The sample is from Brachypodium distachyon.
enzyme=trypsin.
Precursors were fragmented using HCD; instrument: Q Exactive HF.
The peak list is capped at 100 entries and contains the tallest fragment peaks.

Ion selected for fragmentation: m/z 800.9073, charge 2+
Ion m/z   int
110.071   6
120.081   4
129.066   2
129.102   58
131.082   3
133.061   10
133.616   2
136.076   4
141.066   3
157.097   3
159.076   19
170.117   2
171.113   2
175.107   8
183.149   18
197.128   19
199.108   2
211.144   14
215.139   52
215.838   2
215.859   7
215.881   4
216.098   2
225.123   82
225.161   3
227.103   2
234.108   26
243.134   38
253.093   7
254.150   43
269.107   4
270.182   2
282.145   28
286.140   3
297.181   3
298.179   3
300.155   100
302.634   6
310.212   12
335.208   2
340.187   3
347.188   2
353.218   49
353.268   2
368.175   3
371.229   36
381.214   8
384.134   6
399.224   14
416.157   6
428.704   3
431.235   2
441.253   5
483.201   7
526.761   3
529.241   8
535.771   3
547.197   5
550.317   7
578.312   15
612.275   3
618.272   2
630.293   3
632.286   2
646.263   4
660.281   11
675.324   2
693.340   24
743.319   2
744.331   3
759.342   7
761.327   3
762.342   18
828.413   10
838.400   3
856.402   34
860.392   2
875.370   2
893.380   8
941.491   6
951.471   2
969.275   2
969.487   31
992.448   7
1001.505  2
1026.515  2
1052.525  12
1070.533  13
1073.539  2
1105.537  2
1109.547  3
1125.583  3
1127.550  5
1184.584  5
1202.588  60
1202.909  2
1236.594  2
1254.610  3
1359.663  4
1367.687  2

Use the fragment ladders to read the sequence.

Precursor (2+) at m/z 800.9073: neutral mass 1599.800 Da.

y series read C-terminus first; origin at water plus a proton (19.018):
y? 133.061: +114.043 = a gap consistent with N, or G + G
y? 234.108: +101.047 = T
y? 347.188: +113.080 = L/I
y? 762.342: +415.154 = a stretch that the mass alone does not identify
y? 893.380: +131.038 = M
y? 992.448: +99.068 = V
y? 1105.537: +113.089 = L/I
y? 1202.588: +97.051 = P
From the final y ion to the whole peptide (MH+): 398.22 = a stretch that the mass alone does not identify

From the N-terminus, the b series, with one proton (1.007) as its origin:
b2 243.134: +242.127 = a gap that fits E + L/I, or K + N (order open)
b3 300.155: +57.021 = G
b4 399.224: +99.069 = V
b? 1254.610: +855.386 = a stretch that the mass alone does not identify

Partial sequence: (242.127 Da)GVPLVM(415.154 Da)LT(114.043 Da). Each L may be isoleucine.

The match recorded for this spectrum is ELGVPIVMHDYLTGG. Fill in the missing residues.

242.127 = EL (calculated 242.127)
415.154 = HDY (calculated 415.149)
114.043 = GG (calculated 114.043)
Total: 1599.797 Da calculated, 1599.800 Da from the precursor.

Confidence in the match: confident, 99%
Assignments:
imm(H): 110.071
internal-GV-CO: 129.102
internal-TG-CO: 131.082
y2: 133.061
imm(Y): 136.076
internal-TG-H2O: 141.066
internal-GV: 157.097
internal-TG: 159.076
internal-LG: 171.113
internal-PI-CO: 183.149
internal-VP: 197.128
internal-PI: 211.144
a2: 215.139
y3-H2O: 216.098
b2-H2O: 225.123
y3: 234.108
b2: 243.134
internal-HD: 253.093
internal-GVP: 254.150
internal-MH: 269.107
internal-LGV: 270.182
b3-H2O: 282.145
b3: 300.155
internal-VPI: 310.212
y4: 347.188
internal-VMH: 368.175
a4: 371.229
b4-H2O: 381.214
internal-MHD: 384.134
b4: 399.224
internal-HDY: 416.157
internal-PIVM: 441.253
internal-VMHD: 483.201
internal-HDYL: 529.241
internal-MHDY: 547.197
internal-PIVMH: 578.312
internal-PIVMHD: 693.340
y7-H2O: 744.331
y7: 762.342
y8-H2O: 875.370
y8: 893.380
y9: 992.448
b10-H2O: 1073.539
y10: 1105.537
y11-H2O: 1184.584
y11: 1202.588
b11: 1254.610